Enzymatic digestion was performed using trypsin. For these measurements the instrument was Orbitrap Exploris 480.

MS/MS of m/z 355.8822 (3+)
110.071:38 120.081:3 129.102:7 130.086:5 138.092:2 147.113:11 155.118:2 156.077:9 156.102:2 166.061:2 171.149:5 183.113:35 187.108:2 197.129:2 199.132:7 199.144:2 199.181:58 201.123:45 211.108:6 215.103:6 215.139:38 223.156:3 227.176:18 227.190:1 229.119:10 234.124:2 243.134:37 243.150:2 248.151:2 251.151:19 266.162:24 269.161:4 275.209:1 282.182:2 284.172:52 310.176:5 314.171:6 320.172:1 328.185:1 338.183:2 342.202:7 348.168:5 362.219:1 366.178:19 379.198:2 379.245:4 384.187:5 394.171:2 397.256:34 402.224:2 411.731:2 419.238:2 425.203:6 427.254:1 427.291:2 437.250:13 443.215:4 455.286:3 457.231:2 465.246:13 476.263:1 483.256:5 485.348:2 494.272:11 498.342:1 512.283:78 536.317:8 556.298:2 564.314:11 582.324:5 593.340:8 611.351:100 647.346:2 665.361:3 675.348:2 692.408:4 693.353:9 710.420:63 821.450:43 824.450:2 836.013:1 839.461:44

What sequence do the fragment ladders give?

Precursor at m/z 355.8822 and 3+, hence neutral mass 1064.625 Da.

y series, read from the C-terminus, starting from water plus a proton (19.018):
y1 147.113: +128.095 = K
y2 284.172: +137.059 = H
y3 397.256: +113.084 = L/I
y4 512.283: +115.027 = D
y5 611.351: +99.068 = V
y6 710.420: +99.069 = V
y7 839.461: +129.041 = E
Between the last y ion and the whole peptide (MH+): 226.17 = a mass that would fit L/I + L/I

b ladder from the N-terminus, baseline proton = 1.007:
b2 227.176: +226.169 = a mass that would fit L/I + L/I
b4 455.286: +228.110 = a gap that may be D + L/I, or E + V, or M + P (this step gives no order)

Sequence with mass gaps: <226.169>EVVDLHK. Mass does not tell L from I, so L stands for either.

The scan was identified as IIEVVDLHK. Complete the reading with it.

II accounts for the 226.169 gap (calc. 226.168).
Peptide mass: 1064.623 Da (calculated).

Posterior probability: 99%
Interpreted peaks: y1 147.11, y2 284.17, y3 397.26, y3 2+ 199.13, y4 512.28, y5 611.35, y6 710.42, y7 839.46, b2 227.18, b4 455.29, y1-H2O 129.10, y1-NH3 130.09, y2-H2O 266.16, y3-H2O 379.25, y4-H2O 494.27, y5-H2O 593.34, y6-H2O 692.41, y7-H2O 821.45, a2 199.18, a4 427.29, VV-CO internal 171.15, VD-CO internal 187.11, VV internal 199.14, EV-CO internal 201.12, EV-H2O internal 211.11, VD internal 215.10, IE-CO internal 215.14, LH-CO internal 223.16, EV internal 229.12, IE internal 243.13, LH internal 251.15, EVV-H2O internal 310.18, VVD internal 314.17, EVV internal 328.19, IEV internal 342.20, DLH internal 366.18, VVDL internal 427.25, EVVD internal 443.22, VDLH internal 465.25, H immonium 110.07